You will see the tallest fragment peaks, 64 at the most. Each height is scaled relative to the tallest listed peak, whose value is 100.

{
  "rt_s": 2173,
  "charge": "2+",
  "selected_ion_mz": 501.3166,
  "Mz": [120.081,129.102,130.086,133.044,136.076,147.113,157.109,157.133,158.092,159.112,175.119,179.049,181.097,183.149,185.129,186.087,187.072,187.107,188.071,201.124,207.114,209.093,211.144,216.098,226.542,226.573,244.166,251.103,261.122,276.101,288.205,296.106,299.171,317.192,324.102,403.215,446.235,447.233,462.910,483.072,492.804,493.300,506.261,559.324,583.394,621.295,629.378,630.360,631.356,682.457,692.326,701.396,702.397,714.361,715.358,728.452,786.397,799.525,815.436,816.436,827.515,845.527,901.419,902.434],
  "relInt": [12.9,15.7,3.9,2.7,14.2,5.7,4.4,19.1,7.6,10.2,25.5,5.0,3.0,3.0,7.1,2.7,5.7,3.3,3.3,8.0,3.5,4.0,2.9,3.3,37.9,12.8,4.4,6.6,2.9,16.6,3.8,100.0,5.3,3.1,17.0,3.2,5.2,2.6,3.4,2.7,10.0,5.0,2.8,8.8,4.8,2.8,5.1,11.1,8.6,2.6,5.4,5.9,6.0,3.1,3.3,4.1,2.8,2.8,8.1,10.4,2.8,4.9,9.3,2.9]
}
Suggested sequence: RYVPLVVR - 0.99
Modifications: none
Molecular formula: C47H80N14O10
Backbone bonds with an ion: 6 of 7
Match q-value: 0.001
Source protein: Peptidase (CBS1_05550, A0AAE6CE04)
Taxon: Fervidobacterium changbaicum
Neutral mass: 1000.619 Da
Peak labels: 136.076 = imm(Y), 157.109 = y1-H2O, 158.092 = y1-NH3, 175.119 = y1, 492.804 = precursor-NH3²⁺, 583.394 = y5, 629.378 = b5, 682.457 = y6, 728.452 = b6, 799.525 = a7, 827.515 = b7, 845.527 = y7

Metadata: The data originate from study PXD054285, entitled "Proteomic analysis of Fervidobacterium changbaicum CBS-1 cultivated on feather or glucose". The origin of the sample is Fervidobacterium changbaicum. The sample: strain: CBS-1; genome: CP026721. Enzyme: trypsin. These spectra were measured on Orbitrap Exploris 480.